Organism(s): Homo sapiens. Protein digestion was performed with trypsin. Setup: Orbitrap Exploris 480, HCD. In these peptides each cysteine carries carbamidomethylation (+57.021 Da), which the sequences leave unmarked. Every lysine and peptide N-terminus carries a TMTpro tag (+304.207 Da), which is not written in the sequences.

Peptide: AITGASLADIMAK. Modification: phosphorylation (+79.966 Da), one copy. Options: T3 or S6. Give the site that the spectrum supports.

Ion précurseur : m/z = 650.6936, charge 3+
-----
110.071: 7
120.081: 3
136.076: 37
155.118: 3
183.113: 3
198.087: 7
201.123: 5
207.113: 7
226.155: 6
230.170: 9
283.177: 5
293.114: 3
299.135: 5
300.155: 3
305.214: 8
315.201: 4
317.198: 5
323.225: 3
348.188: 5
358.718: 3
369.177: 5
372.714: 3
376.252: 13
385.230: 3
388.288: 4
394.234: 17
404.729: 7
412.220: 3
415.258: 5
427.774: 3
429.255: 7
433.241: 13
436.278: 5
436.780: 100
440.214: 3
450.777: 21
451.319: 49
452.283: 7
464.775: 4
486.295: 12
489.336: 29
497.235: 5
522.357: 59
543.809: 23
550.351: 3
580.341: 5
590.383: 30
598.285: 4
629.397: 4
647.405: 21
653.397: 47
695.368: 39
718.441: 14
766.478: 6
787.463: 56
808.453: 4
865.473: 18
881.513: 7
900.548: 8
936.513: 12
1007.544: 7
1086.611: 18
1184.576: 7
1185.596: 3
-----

Take b3 at 590.383, b4 at 647.405 and b5 at 718.441: this evidence fits S6 and not T3. The modification is on S6: AITGAS[Phospho]LADIMAK.

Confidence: almost certain
Peak labels:
300.155  int(LAD)
305.214  intact tag
376.252  b1
451.319  y1
489.336  b2
522.357  y2
590.383  b3
629.397  b4-H2O
647.405  b4
653.397  y3
718.441  b5
766.478  y4
787.463  b6-H3PO4
881.513  y5
900.548  b7-H3PO4
1086.611  b9-H3PO4
1184.576  b9